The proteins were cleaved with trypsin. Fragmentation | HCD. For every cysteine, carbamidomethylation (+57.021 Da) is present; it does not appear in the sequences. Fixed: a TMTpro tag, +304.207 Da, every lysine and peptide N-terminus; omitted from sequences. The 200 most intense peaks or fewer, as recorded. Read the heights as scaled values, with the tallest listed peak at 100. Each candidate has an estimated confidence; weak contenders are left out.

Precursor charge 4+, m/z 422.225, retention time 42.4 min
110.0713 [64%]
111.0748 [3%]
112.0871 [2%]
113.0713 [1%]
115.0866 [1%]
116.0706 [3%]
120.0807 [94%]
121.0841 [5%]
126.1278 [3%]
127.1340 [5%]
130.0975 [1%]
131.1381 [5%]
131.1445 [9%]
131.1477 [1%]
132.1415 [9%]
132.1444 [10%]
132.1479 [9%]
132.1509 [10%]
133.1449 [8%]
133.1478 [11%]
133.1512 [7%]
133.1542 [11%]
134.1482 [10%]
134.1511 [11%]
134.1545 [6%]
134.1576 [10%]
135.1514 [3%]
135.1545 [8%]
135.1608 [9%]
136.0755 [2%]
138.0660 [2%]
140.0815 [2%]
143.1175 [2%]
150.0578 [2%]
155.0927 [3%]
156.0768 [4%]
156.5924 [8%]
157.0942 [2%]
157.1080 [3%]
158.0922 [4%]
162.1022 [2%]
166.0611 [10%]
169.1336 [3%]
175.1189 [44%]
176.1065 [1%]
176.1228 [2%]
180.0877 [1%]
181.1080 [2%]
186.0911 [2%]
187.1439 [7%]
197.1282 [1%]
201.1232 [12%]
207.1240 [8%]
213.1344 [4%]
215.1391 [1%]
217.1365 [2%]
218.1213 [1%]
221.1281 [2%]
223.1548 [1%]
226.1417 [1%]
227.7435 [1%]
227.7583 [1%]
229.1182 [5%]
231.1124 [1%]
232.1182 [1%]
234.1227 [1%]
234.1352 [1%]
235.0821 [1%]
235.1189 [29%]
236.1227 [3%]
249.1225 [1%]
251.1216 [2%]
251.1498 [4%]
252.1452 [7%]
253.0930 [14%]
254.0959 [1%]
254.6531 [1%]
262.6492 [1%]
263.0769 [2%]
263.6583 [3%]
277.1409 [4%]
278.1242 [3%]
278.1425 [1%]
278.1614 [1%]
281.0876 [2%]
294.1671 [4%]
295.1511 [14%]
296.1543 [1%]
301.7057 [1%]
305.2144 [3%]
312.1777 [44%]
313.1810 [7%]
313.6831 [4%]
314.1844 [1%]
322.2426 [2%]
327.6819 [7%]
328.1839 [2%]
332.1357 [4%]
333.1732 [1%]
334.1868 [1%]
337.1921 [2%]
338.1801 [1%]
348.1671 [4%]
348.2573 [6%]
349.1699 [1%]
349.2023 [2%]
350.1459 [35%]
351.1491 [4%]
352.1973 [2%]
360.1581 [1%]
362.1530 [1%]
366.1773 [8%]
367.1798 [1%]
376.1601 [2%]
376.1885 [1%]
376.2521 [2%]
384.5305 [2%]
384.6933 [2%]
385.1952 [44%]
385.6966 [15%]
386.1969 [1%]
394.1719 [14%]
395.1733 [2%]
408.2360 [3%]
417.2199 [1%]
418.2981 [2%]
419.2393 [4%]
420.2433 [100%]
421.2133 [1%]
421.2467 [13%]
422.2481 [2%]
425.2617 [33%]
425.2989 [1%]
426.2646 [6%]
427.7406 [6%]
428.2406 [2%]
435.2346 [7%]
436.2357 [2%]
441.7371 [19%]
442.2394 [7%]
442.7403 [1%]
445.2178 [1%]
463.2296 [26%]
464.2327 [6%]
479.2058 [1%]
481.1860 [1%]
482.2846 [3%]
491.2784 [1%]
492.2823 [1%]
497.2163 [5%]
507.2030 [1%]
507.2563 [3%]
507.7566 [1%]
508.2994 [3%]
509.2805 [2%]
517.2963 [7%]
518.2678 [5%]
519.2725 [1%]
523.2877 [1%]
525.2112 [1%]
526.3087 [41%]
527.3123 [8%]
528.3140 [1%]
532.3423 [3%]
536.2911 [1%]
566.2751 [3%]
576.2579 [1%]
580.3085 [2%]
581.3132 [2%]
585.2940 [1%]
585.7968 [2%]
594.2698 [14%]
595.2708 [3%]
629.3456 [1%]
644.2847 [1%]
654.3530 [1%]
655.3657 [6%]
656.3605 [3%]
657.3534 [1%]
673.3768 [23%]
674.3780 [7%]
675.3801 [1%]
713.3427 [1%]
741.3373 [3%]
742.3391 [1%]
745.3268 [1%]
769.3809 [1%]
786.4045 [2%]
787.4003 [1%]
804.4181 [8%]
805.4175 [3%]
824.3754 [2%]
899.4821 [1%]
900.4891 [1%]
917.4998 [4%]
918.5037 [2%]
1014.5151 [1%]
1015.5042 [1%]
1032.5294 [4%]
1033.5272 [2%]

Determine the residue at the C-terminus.
Arginine, written R.

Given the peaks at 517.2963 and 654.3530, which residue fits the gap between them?
The gap equals 137.0567 and corresponds to histidine (H), which has a residue mass of 137.0589.

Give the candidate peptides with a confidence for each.
DPHDLMFTIHR (99%)

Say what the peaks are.
110.0713: imm H, 111.0748: imm H isotope, 112.0871: imm R-NH3, 120.0807: imm F, 121.0841: imm F isotope, 126.1278: reporter, 127.1340: reporter, 131.1381: reporter, 131.1445: reporter, 131.1477: reporter, 132.1415: reporter, 132.1444: reporter, 132.1479: reporter, 132.1509: reporter, 133.1449: reporter, 133.1478: reporter, 133.1512: reporter, 133.1542: reporter, 134.1482: reporter, 134.1511: reporter, 134.1545: reporter, 134.1576: reporter, 135.1514: reporter, 135.1545: reporter, 135.1608: reporter, 156.5924: y2++, 157.0942: y2++ isotope, 157.1080: y1-H2O, 158.0922: y1-NH3, 175.1189: y1, 176.1065: y4+++, 176.1228: y1 isotope, 187.1439: internal TI-CO, 197.1282: internal TI-H2O, 201.1232: internal DL-CO, 207.1240: internal PH-CO, 213.1344: y3++, 215.1391: internal TI, 221.1281: internal FT-CO, 223.1548: internal IH-CO, 229.1182: internal DL, 231.1124: internal FT-H2O, 235.1189: internal PH, 236.1227: internal PH isotope, 249.1225: internal FT, 251.1498: internal IH, 253.0930: internal HD, 254.0959: internal HD isotope, 254.6531: y4-H2O++, 263.6583: y4++, 294.1671: y2-H2O, 295.1511: y2-NH3, 296.1543: y2-NH3 isotope, 305.2144: tag ion, 312.1777: y2, 313.1810: y2 isotope, 314.1844: y2 2nd isotope, 327.6819: b3++, 328.1839: b3++ isotope, 334.1868: internal TIH-H2O, 337.1921: y5++, 350.1459: internal PHD, 351.1491: internal PHD isotope, 352.1973: internal TIH, 360.1581: internal DLM, 366.1773: internal HDL, 367.1798: internal HDL isotope, 376.1885: b4-H2O++, 385.1952: b4++, 385.6966: b4++ isotope, 386.1969: b4++ 2nd isotope, 408.2360: y3-NH3, 420.2433: b1, 421.2467: b1 isotope, 422.2481: b1 2nd isotope, 425.2617: y3, 426.2646: y3 isotope, 441.7371: b5++, 442.2394: b5++ isotope, 442.7403: b5++ 2nd isotope, 463.2296: internal PHDL, 464.2327: internal PHDL isotope, 497.2163: internal HDLM, 507.2563: b6++, 507.7566: b6++ isotope, 508.2994: y4-H2O, 509.2805: y4-NH3, 517.2963: b2, 526.3087: y4, 527.3123: y4 isotope, 528.3140: y4 2nd isotope, 585.2940: y9++, 594.2698: internal PHDLM, 595.2708: internal PHDLM isotope, 654.3530: b3, 655.3657: y5-H2O, 673.3768: y5, 674.3780: y5 isotope, 675.3801: y5 2nd isotope, 741.3373: internal PHDLMF, 742.3391: internal PHDLMF isotope, 769.3809: b4, 786.4045: y6-H2O, 804.4181: y6, 805.4175: y6 isotope, 917.4998: y7, 918.5037: y7 isotope, 1014.5151: y8-H2O, 1015.5042: y8-NH3, 1032.5294: y8, 1033.5272: y8 isotope

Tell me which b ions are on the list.
b1, b2, b3, b4, b5 and b6.

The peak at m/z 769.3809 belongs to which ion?
What appears at m/z 769.3809 is b4, namely the first 4 residues (DPHD), charge 1+.